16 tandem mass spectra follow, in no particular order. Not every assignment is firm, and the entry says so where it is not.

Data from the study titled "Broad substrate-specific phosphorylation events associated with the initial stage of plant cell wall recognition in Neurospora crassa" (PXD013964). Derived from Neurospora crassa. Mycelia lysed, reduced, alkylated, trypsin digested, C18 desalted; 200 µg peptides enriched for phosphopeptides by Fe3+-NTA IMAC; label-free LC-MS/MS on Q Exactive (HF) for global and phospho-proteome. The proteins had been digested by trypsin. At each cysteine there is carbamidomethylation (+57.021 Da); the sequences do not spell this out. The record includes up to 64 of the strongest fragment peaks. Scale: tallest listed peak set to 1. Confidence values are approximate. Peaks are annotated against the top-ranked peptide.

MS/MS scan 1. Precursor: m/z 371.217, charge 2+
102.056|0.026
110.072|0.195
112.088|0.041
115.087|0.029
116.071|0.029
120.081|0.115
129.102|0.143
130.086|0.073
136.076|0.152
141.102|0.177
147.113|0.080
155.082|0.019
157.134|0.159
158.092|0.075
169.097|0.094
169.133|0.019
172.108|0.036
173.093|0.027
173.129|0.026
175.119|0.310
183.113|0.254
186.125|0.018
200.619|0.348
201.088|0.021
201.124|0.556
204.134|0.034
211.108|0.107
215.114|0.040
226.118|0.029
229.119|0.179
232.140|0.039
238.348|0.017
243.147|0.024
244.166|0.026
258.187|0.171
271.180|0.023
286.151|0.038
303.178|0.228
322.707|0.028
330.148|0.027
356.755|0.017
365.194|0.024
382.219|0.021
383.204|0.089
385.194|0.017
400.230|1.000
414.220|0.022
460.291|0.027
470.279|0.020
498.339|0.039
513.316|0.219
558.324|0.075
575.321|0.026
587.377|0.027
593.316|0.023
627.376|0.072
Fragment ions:
* 175.119 = y1
* 232.140 = y2
* 303.178 = y3
* 400.230 = y4
* 200.619 = y4 2+
* 513.316 = y5
* 229.119 = b2
* 158.092 = y1-NH3
* 215.114 = y2-NH3
* 286.151 = y3-NH3
* 382.219 = y4-H2O
* 383.204 = y4-NH3
* 211.108 = b2-H2O
* 102.056 = a1
* 201.124 = a2
* 141.102 = internal PA-CO
* 169.097 = internal PA
* 226.118 = internal PAG
* 112.088 = imm. R-NH3
Possible identities:
* EVIPAGR | 99%

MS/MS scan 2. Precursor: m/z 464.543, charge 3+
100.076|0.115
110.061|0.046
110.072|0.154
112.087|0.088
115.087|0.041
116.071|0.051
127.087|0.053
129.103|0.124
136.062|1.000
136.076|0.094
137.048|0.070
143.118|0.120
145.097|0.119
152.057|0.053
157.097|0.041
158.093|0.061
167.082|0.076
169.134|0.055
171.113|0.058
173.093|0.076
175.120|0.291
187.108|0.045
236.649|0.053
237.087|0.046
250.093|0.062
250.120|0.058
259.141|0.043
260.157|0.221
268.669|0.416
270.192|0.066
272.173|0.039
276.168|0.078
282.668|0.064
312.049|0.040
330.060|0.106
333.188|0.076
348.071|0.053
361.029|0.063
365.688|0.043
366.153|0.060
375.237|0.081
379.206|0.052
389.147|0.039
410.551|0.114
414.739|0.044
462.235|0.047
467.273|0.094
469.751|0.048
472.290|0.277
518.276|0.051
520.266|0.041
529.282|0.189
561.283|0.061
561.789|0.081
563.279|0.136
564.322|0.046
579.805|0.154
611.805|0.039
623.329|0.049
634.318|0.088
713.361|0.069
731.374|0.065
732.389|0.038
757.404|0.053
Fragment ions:
* 175.120 = y1
* 276.168 = y2
* 375.237 = y3
* 472.290 = y4
* 236.649 = y4 2+
* 173.093 = b2
* 158.093 = y1-NH3
* 561.283 = y9-H3PO4 2+
* 611.805 = y10-H3PO4 2+
* 145.097 = a2
* 259.141 = a3
* 112.087 = imm. R-NH3
* 136.076 = imm. Y
* 561.789 = y9-H3PO4 2+ M+1
Possible identities:
* ATNRYS[Phospho]M[Oxidation]PVTR | 98%

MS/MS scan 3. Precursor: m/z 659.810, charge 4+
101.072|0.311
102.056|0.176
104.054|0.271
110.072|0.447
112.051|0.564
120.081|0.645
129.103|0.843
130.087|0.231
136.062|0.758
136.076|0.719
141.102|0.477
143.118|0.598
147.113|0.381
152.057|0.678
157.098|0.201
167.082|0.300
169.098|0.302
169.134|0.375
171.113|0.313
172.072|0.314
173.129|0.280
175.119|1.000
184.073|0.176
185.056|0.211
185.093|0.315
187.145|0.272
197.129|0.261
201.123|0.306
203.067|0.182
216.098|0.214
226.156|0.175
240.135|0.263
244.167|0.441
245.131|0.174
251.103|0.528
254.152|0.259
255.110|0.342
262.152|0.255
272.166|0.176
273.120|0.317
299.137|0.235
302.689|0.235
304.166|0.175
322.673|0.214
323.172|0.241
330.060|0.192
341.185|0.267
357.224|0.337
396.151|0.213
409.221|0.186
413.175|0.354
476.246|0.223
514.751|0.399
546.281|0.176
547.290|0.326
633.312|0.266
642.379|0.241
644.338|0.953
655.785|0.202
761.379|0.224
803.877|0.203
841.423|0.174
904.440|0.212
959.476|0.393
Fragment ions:
* 175.119 = y1
* 262.152 = y2
* 409.221 = y3
* 546.281 = y4
* 633.312 = y5
* 761.379 = y6
* 959.476 = y8
* 655.785 = y11 2+
* 172.072 = b2
* 273.120 = b3
* 514.751 = y9-H3PO4 2+
* 255.110 = b3-H2O
* 299.137 = internal PSN
* 101.072 = imm. Q
* 110.072 = imm. H
* 120.081 = imm. F
Possible identities:
* GNTLASIASVPSNNPSS[Phospho]PTQSHFSR | 85%

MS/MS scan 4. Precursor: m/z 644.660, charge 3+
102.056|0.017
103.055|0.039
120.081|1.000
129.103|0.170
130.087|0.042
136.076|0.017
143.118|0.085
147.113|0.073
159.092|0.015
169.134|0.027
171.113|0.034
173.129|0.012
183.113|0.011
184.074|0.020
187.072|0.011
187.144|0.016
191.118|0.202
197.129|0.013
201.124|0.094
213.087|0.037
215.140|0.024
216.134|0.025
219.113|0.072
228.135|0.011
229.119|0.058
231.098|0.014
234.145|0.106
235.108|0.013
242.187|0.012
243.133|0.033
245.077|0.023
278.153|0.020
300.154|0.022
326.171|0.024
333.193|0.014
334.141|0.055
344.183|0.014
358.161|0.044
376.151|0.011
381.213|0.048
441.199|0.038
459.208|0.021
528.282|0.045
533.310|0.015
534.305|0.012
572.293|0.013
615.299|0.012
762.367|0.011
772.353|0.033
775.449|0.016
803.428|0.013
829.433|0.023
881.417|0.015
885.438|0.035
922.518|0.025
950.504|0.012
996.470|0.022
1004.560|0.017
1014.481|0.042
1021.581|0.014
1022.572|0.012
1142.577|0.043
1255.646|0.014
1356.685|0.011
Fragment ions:
* 147.113 = y1
* 234.145 = y2
* 381.213 = y3
* 528.282 = y4
* 772.353 = y6
* 885.438 = y7
* 1014.481 = y8
* 1142.577 = y9
* 1255.646 = y10
* 219.113 = b2
* 334.141 = b3
* 129.103 = y1-H2O
* 130.087 = y1-NH3
* 216.134 = y2-H2O
* 996.470 = y8-H2O
* 191.118 = a2
* 187.072 = internal AD
* 187.144 = internal TL-CO
* 197.129 = internal TL-H2O
* 201.124 = internal DL-CO
* 213.087 = internal ET-H2O
* 215.140 = internal TL
* 229.119 = internal DL
* 231.098 = internal ET
* 235.108 = internal FS
* 242.187 = internal LK
* 243.133 = internal LE
* 245.077 = internal ED
* 300.154 = internal ADL
* 326.171 = internal LET-H2O
* 344.183 = internal LET
* 358.161 = internal DLE
* 459.208 = internal DLET
* 102.056 = imm. E
* 120.081 = imm. F
Possible identities:
* FADLETLKEIEDFFSK | 99%

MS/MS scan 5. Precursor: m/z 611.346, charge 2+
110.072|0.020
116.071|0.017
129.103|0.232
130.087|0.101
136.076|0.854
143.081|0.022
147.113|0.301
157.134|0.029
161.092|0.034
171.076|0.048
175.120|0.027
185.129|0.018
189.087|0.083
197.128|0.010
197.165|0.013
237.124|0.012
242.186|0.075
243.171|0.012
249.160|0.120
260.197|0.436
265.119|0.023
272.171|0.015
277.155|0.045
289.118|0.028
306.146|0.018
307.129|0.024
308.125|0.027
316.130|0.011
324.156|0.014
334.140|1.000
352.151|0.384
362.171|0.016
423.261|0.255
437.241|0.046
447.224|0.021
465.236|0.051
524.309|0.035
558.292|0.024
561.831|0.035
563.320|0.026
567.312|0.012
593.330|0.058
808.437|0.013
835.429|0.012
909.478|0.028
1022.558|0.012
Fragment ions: no assignments
Possible identities: no reliable match

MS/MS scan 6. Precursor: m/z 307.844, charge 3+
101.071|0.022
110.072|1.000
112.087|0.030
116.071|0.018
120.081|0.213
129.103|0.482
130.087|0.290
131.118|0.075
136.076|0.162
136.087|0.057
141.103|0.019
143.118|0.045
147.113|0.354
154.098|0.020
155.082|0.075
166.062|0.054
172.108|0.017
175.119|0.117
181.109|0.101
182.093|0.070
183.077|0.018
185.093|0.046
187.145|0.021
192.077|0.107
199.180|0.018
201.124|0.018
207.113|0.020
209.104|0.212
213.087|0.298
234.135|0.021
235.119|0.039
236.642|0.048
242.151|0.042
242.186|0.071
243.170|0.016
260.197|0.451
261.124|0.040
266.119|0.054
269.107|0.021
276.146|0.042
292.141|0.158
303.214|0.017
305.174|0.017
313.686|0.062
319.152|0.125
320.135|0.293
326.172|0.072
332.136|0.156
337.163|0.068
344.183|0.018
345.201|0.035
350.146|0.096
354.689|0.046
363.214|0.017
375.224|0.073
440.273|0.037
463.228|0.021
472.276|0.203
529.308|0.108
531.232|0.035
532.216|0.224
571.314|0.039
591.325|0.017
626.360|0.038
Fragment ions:
* 147.113 = y1
* 260.197 = y2
* 375.224 = y3
* 472.276 = y4
* 236.642 = y4 2+
* 305.174 = y5 2+
* 242.151 = b2
* 129.103 = y1-H2O
* 130.087 = y1-NH3
* 242.186 = y2-H2O
* 243.170 = y2-NH3
* 591.325 = y5-H2O
* 326.172 = internal PDL
* 337.163 = internal QAH
* 350.146 = internal HPD
* 463.228 = internal HPDL
* 101.071 = imm. Q
* 110.072 = imm. H
Possible identities:
* LQAHPDLK | 99%

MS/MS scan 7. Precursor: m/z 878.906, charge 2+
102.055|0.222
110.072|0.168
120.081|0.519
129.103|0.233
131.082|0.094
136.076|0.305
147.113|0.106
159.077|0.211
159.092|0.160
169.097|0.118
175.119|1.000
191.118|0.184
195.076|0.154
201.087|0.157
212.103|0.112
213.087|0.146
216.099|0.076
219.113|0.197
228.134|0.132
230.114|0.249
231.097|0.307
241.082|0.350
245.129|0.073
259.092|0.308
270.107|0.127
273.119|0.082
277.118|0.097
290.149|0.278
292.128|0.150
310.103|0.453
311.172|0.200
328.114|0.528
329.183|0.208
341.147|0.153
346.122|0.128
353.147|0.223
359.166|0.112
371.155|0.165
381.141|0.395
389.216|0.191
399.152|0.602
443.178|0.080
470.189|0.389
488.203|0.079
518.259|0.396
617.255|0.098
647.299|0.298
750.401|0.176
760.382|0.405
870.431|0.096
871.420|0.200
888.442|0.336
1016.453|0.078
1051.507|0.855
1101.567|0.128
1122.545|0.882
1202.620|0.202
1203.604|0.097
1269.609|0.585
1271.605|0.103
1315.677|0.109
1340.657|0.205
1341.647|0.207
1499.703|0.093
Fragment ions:
* 175.119 = y1
* 290.149 = y2
* 389.216 = y3
* 518.259 = y4
* 647.299 = y5
* 760.382 = y6
* 888.442 = y7
* 1051.507 = y8
* 1122.545 = y9
* 1269.609 = y10
* 1340.657 = y11
* 259.092 = b2
* 346.122 = b3
* 488.203 = b5
* 273.119 = y2-NH3
* 870.431 = y7-H2O
* 871.420 = y7-NH3
* 241.082 = b2-H2O
* 328.114 = b3-H2O
* 399.152 = b4-H2O
* 470.189 = b5-H2O
* 617.255 = b6-H2O
* 102.055 = a1
* 231.097 = a2
* 131.082 = internal SA-CO
* 159.077 = internal SA
* 191.118 = internal AF-CO
* 212.103 = internal SAA-H2O
* 219.113 = internal AF
* 230.114 = internal SAA
* 292.128 = internal YQ
* 120.081 = imm. F
* 136.076 = imm. Y
Possible identities:
* EESAAFAYQLEEVDR | 99%

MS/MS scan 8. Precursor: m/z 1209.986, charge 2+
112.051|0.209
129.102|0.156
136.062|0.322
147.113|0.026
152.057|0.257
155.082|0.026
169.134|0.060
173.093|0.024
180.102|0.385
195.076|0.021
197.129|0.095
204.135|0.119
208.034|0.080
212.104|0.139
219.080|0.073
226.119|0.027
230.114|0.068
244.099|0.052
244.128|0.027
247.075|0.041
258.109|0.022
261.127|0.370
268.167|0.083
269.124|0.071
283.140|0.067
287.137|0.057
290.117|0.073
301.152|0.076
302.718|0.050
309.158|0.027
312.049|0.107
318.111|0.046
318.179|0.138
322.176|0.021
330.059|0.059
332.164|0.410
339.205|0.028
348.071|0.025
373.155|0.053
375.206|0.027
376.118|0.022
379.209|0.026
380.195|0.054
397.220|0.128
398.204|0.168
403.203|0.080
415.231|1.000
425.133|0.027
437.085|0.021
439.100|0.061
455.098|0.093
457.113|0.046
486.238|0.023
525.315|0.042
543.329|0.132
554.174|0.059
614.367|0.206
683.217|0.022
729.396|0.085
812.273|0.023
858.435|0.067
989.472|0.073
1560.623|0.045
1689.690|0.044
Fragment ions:
* 147.113 = y1
* 204.135 = y2
* 318.179 = y3
* 415.231 = y4
* 543.329 = y5
* 614.367 = y6
* 729.396 = y7
* 858.435 = y8
* 989.472 = y9
* 261.127 = b2
* 332.164 = b3
* 403.203 = b4
* 129.102 = y1-H2O
* 301.152 = y3-NH3
* 397.220 = y4-H2O
* 398.204 = y4-NH3
* 1689.690 = y15-H3PO4
* 197.129 = b2-CH4SO
* 268.167 = b3-CH4SO
* 339.205 = b4-CH4SO
* 486.238 = b5-H2O
* 375.206 = a4
* 155.082 = internal AT-H2O
* 173.093 = internal AT
* 212.104 = internal PN
* 219.080 = internal M[Oxidation]A
* 226.119 = internal AAT-H2O
* 230.114 = internal TQ
* 244.128 = internal AAT
* 258.109 = internal QE
* 269.124 = internal PNG
* 290.117 = internal M[Oxidation]AA
* 376.118 = internal MED
Possible identities:
* LM[Oxidation]AATQEES[Phospho]DEEMEDAKPNGK | 95%
* LM[Oxidation]AAT[Phospho]QEESDEEMEDAKPNGK | 5%

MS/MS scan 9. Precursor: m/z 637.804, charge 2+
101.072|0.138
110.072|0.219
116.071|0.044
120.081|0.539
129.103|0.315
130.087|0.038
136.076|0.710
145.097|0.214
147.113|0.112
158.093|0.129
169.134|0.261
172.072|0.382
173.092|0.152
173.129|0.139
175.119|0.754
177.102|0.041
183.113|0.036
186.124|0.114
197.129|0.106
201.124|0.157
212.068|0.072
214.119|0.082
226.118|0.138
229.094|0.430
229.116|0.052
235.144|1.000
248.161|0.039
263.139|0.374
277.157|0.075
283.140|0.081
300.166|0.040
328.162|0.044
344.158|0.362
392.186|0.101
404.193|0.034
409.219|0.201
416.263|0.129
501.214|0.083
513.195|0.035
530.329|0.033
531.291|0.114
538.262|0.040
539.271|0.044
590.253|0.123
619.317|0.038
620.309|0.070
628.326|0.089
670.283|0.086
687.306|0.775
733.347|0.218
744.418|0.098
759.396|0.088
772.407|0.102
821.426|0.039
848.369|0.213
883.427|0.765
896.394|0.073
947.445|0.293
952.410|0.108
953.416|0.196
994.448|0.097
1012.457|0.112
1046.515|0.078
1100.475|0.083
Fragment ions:
* 175.119 = y1
* 416.263 = y3
* 531.291 = y4
* 733.347 = y6
* 848.369 = y7
* 947.445 = y8
* 1046.515 = y9
* 172.072 = b2
* 229.094 = b3
* 328.162 = b4
* 158.093 = y1-NH3
* 212.068 = b3-NH3
* 409.219 = b5-H2O
* 300.166 = a4
* 214.119 = internal GGV
* 101.072 = imm. Q
Possible identities:
* NGGVVDSDDLQR | 99%

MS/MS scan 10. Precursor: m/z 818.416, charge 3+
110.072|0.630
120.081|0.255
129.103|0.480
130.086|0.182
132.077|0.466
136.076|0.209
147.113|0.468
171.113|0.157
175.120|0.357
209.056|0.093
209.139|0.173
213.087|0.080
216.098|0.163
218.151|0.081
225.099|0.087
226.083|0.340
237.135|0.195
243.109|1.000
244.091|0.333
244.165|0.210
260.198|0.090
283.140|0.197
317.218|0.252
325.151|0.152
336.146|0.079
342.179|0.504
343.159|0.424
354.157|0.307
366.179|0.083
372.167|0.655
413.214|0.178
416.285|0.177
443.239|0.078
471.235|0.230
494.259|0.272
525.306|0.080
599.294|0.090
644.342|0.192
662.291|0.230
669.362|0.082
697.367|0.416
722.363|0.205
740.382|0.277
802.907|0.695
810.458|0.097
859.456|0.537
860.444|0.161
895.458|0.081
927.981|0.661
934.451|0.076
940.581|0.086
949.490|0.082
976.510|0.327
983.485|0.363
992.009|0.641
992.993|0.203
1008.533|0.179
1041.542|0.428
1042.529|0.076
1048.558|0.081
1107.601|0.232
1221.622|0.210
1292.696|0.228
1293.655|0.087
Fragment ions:
* 175.120 = y1
* 662.291 = y5
* 644.342 = y11 2+
* 802.907 = y14 2+
* 859.456 = y15 2+
* 927.981 = y16 2+
* 992.009 = y17 2+
* 1041.542 = y18 2+
* 740.382 = y19 3+
* 372.167 = b3
* 471.235 = b4
* 599.294 = b5
* 354.157 = b3-H2O
* 443.239 = a4
* 110.072 = imm. H
* 120.081 = imm. F
Possible identities:
* FSHVQHITSEVSGLLRPECTR | 90%

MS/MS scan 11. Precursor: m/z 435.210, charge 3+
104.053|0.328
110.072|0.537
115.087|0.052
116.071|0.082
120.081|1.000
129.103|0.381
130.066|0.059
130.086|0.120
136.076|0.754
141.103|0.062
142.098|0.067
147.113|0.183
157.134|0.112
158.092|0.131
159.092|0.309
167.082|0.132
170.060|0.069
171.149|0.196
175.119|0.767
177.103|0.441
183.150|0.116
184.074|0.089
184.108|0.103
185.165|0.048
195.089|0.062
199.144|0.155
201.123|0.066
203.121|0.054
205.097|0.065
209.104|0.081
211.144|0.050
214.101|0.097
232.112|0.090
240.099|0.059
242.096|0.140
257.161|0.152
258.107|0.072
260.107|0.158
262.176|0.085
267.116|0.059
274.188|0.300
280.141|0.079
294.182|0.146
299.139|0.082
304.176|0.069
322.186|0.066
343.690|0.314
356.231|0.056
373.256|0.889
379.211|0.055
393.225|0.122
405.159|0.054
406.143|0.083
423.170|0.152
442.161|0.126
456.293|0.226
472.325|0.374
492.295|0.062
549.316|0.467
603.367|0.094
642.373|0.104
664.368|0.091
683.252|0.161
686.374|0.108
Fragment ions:
* 175.119 = y1
* 274.188 = y2
* 373.256 = y3
* 472.325 = y4
* 603.367 = y5
* 260.107 = b2
* 423.170 = b3
* 158.092 = y1-NH3
* 257.161 = y2-NH3
* 356.231 = y3-NH3
* 242.096 = b2-H2O
* 405.159 = b3-H2O
* 406.143 = b3-NH3
* 683.252 = b5-H2O
* 232.112 = a2
* 442.161 = internal YYD
* 104.053 = imm. M
* 136.076 = imm. Y
Possible identities:
* QMYYDMVVVR | 99%

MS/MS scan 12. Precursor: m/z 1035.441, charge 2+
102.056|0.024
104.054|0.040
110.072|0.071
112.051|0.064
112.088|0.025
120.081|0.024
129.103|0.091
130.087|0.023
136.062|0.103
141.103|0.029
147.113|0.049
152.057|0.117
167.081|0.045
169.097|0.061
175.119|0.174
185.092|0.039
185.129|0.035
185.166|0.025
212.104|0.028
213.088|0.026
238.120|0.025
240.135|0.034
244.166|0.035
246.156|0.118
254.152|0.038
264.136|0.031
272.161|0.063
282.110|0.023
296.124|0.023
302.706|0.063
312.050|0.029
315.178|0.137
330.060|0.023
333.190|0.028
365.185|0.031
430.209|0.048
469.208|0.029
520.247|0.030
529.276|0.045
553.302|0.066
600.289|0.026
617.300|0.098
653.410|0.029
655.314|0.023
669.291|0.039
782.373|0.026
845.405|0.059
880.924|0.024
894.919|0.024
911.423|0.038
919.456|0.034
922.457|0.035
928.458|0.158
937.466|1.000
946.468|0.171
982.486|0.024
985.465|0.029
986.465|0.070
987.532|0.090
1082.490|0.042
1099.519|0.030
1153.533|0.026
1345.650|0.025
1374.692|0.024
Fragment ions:
* 175.119 = y1
* 246.156 = y2
* 185.129 = b2
* 272.161 = b3
* 919.456 = b10
* 315.178 = y3-H3PO4
* 430.209 = y4-H3PO4
* 529.276 = y5-H3PO4
* 254.152 = b3-H2O
* 1345.650 = b15-H3PO4
* 244.166 = a3
* 104.054 = imm. M
* 112.088 = imm. R-NH3
Possible identities:
* LASMTSLAGSGSRGS[Phospho]VDS[Phospho]AR | 40%
* LASMTSLAGSGS[Phospho]RGSVDS[Phospho]AR | 35%

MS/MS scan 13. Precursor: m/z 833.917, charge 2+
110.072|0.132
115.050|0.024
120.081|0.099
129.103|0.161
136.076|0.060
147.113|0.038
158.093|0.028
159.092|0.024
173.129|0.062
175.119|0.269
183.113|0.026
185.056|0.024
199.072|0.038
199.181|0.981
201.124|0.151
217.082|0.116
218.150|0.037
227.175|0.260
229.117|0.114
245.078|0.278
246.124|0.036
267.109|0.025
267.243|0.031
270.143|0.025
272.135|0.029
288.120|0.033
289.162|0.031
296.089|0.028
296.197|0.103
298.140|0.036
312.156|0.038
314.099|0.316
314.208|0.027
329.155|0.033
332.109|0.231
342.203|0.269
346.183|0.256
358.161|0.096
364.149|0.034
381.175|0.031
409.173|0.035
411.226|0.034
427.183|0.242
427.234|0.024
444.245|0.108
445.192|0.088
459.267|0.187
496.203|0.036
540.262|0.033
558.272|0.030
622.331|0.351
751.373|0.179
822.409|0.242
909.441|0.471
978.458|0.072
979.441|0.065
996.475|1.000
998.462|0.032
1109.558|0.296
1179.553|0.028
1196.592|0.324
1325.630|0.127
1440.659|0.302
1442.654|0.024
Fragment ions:
* 175.119 = y1
* 289.162 = y2
* 346.183 = y3
* 459.267 = y4
* 622.331 = y5
* 751.373 = y6
* 822.409 = y7
* 909.441 = y8
* 996.475 = y9
* 1109.558 = y10
* 1196.592 = y11
* 1325.630 = y12
* 1440.659 = y13
* 227.175 = b2
* 342.203 = b3
* 558.272 = b5
* 158.093 = y1-NH3
* 272.135 = y2-NH3
* 329.155 = y3-NH3
* 978.458 = y9-H2O
* 979.441 = y9-NH3
* 1179.553 = y11-NH3
* 540.262 = b5-H2O
* 199.181 = a2
* 314.208 = a3
* 173.129 = internal SL-CO
* 183.113 = internal SL-H2O
* 199.072 = internal ES-H2O
* 201.124 = internal SL
* 217.082 = internal ES
* 229.117 = internal ID
* 245.078 = internal DE
* 288.120 = internal SAE
* 314.099 = internal DES-H2O
* 332.109 = internal DES
* 358.161 = internal IDE
* 364.149 = internal AEY
* 445.192 = internal IDES
* 136.076 = imm. Y
Possible identities:
* LIDESLSSAEYLGNR | 99%

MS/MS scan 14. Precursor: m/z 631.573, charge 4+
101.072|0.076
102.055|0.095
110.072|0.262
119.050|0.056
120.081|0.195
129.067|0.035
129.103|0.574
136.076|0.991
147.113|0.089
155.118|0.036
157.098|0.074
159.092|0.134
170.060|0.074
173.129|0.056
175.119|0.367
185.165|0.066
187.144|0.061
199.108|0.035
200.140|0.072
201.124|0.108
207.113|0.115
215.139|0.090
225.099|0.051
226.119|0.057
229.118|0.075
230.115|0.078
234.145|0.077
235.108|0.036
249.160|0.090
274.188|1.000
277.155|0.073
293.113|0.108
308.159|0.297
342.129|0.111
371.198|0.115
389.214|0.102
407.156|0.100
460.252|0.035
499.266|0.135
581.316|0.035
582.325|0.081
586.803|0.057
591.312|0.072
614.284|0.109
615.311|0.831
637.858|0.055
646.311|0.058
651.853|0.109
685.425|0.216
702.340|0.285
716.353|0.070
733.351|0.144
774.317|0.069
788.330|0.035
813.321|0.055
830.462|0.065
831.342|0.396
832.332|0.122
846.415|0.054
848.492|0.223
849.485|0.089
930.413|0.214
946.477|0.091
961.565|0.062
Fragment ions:
* 175.119 = y1
* 274.188 = y2
* 389.214 = y3
* 615.311 = y5
* 308.159 = y5 2+
* 702.340 = y6
* 591.312 = b5
* 651.853 = b11 2+
* 371.198 = y3-H2O
* 586.803 = b10-NH3 2+
* 846.415 = b14-NH3 2+
* 946.477 = b16-NH3 2+
* 173.129 = internal LS-CO
* 201.124 = internal LS
* 229.118 = internal EV
* 249.160 = internal IY-CO
* 277.155 = internal IY
* 293.113 = internal YE
* 342.129 = internal PED
* 407.156 = internal YEN
* 101.072 = imm. Q
* 102.055 = imm. E
* 136.076 = imm. Y
Possible identities:
* KLEGYNKQEVIYENLSPEDVR | 90%

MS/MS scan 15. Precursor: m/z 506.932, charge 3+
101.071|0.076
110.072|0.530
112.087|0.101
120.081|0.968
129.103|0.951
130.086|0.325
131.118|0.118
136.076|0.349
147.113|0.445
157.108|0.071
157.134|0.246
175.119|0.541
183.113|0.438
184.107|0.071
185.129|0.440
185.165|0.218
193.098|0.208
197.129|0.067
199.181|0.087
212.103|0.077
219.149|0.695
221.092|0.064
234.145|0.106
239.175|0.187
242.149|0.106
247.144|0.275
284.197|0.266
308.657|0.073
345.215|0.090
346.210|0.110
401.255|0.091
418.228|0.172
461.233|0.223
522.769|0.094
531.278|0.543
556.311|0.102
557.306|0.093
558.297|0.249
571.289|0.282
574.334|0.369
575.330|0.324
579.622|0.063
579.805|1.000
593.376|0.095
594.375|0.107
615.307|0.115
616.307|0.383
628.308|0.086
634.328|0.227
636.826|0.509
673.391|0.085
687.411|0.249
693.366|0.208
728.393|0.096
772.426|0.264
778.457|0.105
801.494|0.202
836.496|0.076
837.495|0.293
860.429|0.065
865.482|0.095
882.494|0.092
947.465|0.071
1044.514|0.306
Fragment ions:
* 175.119 = y1
* 634.328 = y5
* 531.278 = y9 2+
* 579.805 = y10 2+
* 636.826 = y11 2+
* 247.144 = b2
* 157.108 = y1-H2O
* 772.426 = y6-H2O
* 947.465 = y8-NH3
* 1044.514 = y9-NH3
* 522.769 = y9-NH3 2+
* 571.289 = y10-NH3 2+
* 628.308 = y11-NH3 2+
* 219.149 = a2
* 112.087 = imm. R-NH3
* 120.081 = imm. F
Possible identities:
* VFNPPSSRPFNTR | 90%

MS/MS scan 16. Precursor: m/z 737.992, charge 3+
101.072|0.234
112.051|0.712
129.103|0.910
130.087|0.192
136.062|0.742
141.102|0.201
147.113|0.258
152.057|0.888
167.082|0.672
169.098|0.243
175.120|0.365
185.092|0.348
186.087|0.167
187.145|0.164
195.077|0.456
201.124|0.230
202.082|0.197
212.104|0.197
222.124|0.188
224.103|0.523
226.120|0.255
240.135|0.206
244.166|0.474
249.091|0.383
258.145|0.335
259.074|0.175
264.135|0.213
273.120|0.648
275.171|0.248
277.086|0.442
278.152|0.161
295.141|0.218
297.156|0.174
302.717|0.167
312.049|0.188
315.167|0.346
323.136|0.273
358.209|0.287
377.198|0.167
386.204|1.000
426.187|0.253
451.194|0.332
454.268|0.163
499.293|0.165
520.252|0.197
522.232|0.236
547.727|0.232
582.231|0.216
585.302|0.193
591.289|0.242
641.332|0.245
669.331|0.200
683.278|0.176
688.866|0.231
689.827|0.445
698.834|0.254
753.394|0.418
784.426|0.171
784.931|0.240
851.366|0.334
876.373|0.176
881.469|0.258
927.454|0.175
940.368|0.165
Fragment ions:
* 147.113 = y1
* 244.166 = y2
* 683.278 = y6
* 851.366 = y8
* 426.187 = y8 2+
* 201.124 = b2
* 315.167 = b3
* 386.204 = b4
* 499.293 = b5
* 129.103 = y1-H2O
* 130.087 = y1-NH3
* 585.302 = y6-H3PO4
* 753.394 = y8-H3PO4
* 377.198 = y8-H3PO4 2+
* 927.454 = y10-H3PO4
* 297.156 = b3-H2O
* 358.209 = a4
* 226.120 = internal PAG
* 273.120 = internal SNA
* 101.072 = imm. Q
Possible identities:
* ISNAIPS[Phospho]PQQASSPAGSQS[Phospho]PK | 45%
* ISNAIPSPQQASS[Phospho]PAGSQS[Phospho]PK | 25%
* ISNAIPSPQQAS[Phospho]SPAGSQS[Phospho]PK | 10%
* ISNAIPS[Phospho]PQQASSPAGS[Phospho]QSPK | 5%